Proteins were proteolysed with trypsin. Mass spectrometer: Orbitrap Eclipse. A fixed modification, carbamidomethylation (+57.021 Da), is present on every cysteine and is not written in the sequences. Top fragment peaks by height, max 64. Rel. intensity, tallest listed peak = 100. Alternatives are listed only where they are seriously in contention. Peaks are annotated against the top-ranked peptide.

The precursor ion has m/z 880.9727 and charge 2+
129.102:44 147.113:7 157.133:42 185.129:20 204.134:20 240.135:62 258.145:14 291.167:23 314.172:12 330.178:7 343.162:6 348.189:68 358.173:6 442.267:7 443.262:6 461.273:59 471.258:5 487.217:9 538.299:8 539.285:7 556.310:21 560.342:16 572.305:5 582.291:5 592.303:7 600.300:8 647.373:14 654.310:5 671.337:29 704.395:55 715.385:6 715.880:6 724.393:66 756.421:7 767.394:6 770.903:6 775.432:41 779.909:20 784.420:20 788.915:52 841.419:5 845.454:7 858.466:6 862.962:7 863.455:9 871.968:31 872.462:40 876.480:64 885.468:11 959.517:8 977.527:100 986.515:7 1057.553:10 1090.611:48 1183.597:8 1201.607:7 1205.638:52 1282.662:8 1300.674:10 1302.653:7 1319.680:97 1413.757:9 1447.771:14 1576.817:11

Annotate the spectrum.
147.113 y1 +K, 204.134 y2 +G, 291.167 y3 +S, 348.189 y4 +G, 461.273 y5 +L, 560.342 y6 +V, 647.373 y7 +S, 704.395 y8 +G, 775.432 y9 +A, 876.480 y10 +T, 977.527 y11 +T, 1090.611 y12 +L, 1205.638 y13 +D, 1319.680 y14 +N, 1447.771 y15 +K, 724.393 y15++, 1576.817 y16 +E, 788.915 y16++, 845.454 y17++ +I, 185.129 b2 +AI, 314.172 b3 +E, 442.267 b4 +K, 556.310 b5 +N, 671.337 b6 +D, 784.420 b7 +L, 885.468 b8 +T, 986.515 b9 +T, 1057.553 b10 +A, 1201.607 b12 +GS, 1300.674 b13 +V, 1413.757 b14 +L, 129.102 y1-H2O, 330.178 y4-H2O, 443.262 y5-H2O, 858.466 y10-H2O, 959.517 y11-H2O, 1302.653 y14-NH3, 715.385 y15-H2O++, 715.880 y15-NH3++, 779.909 y16-H2O++, 538.299 b5-H2O, 539.285 b5-NH3, 654.310 b6-NH3, 767.394 b7-NH3, 1183.597 b12-H2O, 592.303 b12-H2O++, 1282.662 b13-H2O, 770.903 b16-NH3++, 157.133 a2, 756.421 a7, 871.968 precursor-H2O++, 872.462 precursor-NH3++, 240.135 int(EK-H2O), 258.145 int(EK), 343.162 int(NDL), 358.173 int(KND), 471.258 int(KNDL), 487.217 int(EKND)

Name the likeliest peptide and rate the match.
AIEKNDLTTAGSVLGSGK (prob. 0.99)

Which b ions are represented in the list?
b2, b3, b4, b5, b6, b7, b8, b9, b10, b12, b13 and b14.